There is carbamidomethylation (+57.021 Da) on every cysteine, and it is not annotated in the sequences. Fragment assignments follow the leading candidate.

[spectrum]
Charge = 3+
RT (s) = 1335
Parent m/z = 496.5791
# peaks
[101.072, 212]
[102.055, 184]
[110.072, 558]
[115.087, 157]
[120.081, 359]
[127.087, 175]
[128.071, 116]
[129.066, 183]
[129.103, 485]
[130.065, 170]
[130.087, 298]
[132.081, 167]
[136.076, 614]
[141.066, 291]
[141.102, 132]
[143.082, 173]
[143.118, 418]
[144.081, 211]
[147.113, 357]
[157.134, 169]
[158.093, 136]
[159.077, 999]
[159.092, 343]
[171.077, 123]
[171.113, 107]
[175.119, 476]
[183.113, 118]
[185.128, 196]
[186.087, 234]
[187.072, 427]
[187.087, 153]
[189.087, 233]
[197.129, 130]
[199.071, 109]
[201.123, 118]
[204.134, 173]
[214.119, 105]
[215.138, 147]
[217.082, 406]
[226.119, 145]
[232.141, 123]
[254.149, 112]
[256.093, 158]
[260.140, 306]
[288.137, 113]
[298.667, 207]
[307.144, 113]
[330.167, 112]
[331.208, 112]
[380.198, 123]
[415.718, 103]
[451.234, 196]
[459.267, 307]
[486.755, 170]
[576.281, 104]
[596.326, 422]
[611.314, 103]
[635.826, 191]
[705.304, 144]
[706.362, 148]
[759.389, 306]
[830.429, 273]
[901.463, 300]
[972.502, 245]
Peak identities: 175.119: y1; 232.141: y2; 331.208: y3; 459.267: y4; 596.326: y5; 298.667: y5^2; 759.389: y6; 380.198: y6^2; 830.429: y7; 415.718: y7^2; 901.463: y8; 451.234: y8^2; 972.502: y9; 486.755: y9^2; 187.072: b2; 158.093: y1-17; 256.093: b3-18; 159.077: a2; 115.087: internal AA-28; 143.082: internal AA; 157.134: internal LA-28; 185.128: internal LA; 189.087: internal SE-28; 199.071: internal SE-18; 214.119: internal AAA; 217.082: internal SE; 330.167: internal SEL; 101.072: imm(Q); 102.055: imm(E); 110.072: imm(H); 136.076: imm(Y)
Sequence: DASELAAAYHQVGR (0.99)
PTMs: none
Formula: C63H98N20O22
Monoisotopic mass: 1486.7165 Da
Precursor mass error: -0.7 ppm
Matched intensity: 56%
Observed mass: 1486.715 Da
Residues whose order the peaks leave open: D1-A2, S3-L5

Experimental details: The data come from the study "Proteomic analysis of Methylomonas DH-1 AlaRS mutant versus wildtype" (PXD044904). The analysed material came from Methylomonas sp. The sample: strain: DH-1; material: cells; medium: nitrate mineral salts medium with 20% methane. Proteins were proteolysed with trypsin. Instrument: Q Exactive Plus; fragmentation: HCD.